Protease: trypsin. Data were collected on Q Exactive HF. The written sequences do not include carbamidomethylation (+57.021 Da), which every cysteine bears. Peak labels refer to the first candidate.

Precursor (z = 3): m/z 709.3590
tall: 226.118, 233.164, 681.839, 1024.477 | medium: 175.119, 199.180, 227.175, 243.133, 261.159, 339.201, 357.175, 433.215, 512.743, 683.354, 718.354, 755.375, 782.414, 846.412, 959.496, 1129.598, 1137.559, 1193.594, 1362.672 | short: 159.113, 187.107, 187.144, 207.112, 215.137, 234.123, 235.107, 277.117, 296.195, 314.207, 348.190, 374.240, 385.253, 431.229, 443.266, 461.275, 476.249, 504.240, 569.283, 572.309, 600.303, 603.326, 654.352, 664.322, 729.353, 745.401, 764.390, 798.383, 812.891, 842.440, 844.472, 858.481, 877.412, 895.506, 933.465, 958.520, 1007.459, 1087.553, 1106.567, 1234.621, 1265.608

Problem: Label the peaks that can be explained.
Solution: 175.119 y1 +R | 433.215 y4 +GNS | 683.354 y6 +HI | 798.383 y7 +D | 1024.477 y9 +PE | 512.743 y9 2+ | 1137.559 y10 +I | 569.283 y10 2+ | 1265.608 y11 +Q | 1362.672 y12 +P | 681.839 y12 2+ | 755.375 y13 2+ +F | 933.465 y16 2+ +LEN | 261.159 b2 +FI | 374.240 b3 +L | 764.390 b6 +ENF | 1007.459 y9-NH3 | 600.303 b5-NH3 | 233.164 a2 | 199.180 internal IL-CO | 215.137 internal LE-CO | 226.118 internal PQ | 227.175 internal IL | 243.133 internal LE | 339.201 internal PQI | 357.175 internal LEN | 504.240 internal LENF

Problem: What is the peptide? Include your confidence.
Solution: FILENFPQIPEDHIGNSR 99%

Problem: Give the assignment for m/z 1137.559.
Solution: The annotation at m/z 1137.559 is y10, which stands for the last 10 residues (IPEDHIGNSR), charge 1+.

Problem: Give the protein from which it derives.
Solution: Fatty acid synthase (A0A7M7H896), residues 1610 to 1627.

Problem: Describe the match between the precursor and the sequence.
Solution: Referenced to the computed m/z of 709.3604, the error is -1.9 ppm.

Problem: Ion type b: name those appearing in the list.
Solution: b2, b3 and b6.